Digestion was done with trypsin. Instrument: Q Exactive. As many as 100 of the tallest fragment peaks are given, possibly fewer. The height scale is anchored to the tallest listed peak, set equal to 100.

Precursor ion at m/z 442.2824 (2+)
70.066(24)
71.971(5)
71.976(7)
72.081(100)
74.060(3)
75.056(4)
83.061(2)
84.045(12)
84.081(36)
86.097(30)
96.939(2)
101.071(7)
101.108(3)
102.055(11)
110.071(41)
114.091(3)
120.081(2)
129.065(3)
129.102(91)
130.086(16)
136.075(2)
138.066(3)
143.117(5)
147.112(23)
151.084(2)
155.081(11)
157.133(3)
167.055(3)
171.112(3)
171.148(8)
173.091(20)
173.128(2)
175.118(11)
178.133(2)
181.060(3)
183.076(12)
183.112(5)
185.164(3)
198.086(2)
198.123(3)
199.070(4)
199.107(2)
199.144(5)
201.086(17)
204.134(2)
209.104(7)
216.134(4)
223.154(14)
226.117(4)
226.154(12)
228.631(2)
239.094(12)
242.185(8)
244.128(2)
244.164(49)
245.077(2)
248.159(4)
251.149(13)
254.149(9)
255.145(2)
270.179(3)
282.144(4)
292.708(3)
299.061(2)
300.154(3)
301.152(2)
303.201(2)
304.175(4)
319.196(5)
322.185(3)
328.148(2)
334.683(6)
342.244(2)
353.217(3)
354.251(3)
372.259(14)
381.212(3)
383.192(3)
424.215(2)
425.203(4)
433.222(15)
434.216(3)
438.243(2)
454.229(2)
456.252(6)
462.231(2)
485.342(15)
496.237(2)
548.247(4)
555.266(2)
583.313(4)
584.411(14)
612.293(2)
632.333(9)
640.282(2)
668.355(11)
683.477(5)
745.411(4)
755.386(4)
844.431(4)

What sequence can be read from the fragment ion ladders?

The precursor at m/z 442.2824, charge 2+, has a neutral mass of 882.550 Da.

From a start of water plus a proton (19.018), the y ions read from the C-terminal end:
y1 147.112: +128.094 = K
y2 244.164: +97.052 = P
y3 372.259: +128.095 = K
y4 485.342: +113.083 = L/I
y5 584.411: +99.069 = V
y6 683.477: +99.066 = V
Gap between the last y ion and the whole peptide (MH+): 200.08 = a gap that could be A + E, or C + P

From the N-terminus, the b series, with one proton (1.007) as its origin:
b2 201.086: +200.079 = a gap that could be A + E, or C + P
b3 300.154: +99.068 = V

Putting the steps together: (200.079 Da)VVLKPK. This is not a full sequence. I and L are not distinguished.

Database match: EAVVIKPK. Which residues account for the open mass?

200.079: EA, 200.080 by calculation
Calculated mass 882.554 Da; observed 882.550 Da.

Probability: 99%
Annotated peaks: 70.066 imm(P); 72.081 imm(V); 84.045 imm(E-H2O); 84.081 imm(K-NH3); 86.097 imm(L/I); 101.108 imm(K); 102.055 a1+; 129.102 y1-H2O+; 130.086 y1-NH3+; 143.117 int AV-CO; 147.112 y1+; 171.112 int AV; 171.148 int VV-CO; 173.091 a2+; 183.076 b2-H2O+; 199.144 int VV; 201.086 b2+; 226.154 y2-H2O+; 242.185 int IK; 244.164 y2+; 270.179 int AVV; 282.144 b3-H2O+; 292.708 y5++; 300.154 b3+; 342.244 y6++; 354.251 y3-H2O+; 372.259 y3+; 381.212 b4-H2O+; 485.342 y4+; 584.411 y5+; 683.477 y6+